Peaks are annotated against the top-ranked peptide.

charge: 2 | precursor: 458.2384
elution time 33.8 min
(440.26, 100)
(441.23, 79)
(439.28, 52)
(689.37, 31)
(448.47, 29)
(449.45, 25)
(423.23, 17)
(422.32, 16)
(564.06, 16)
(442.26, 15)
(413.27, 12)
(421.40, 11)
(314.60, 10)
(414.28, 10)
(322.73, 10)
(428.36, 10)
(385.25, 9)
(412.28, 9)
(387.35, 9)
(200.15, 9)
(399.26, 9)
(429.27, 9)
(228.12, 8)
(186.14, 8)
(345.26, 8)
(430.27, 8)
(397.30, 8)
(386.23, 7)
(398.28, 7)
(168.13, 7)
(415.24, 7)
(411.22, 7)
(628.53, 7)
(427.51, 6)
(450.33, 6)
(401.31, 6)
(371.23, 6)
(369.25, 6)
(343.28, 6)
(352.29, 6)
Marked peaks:
| m/z | ion |
|---|---|
| 399.26 | y6(2+) |
| 343.28 | b3 +DVK |
| 423.23 | y3-H2O |
Plausible peptides: {"DVKEM(+15.99)FK via the M+3 peak": 0.35, "GDVDVSVPK": 0.15}
More than one sequence is compatible with the scan.
Observed mass: 914.462 Da (M+3 peak)

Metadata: Organism of origin: Homo sapiens. Recorded for this sample: material: carotid atherosclerotic plaque tissue; clinical group: carotid atherosclerosis; method: SDS-PAGE in-gel tryptic digest, label-free LC-MS/MS; fraction: gel band 5. The protease here was trypsin. The spectra were recorded with CID fragmentation. Expect fragment mass errors of up to 0.5 m/z.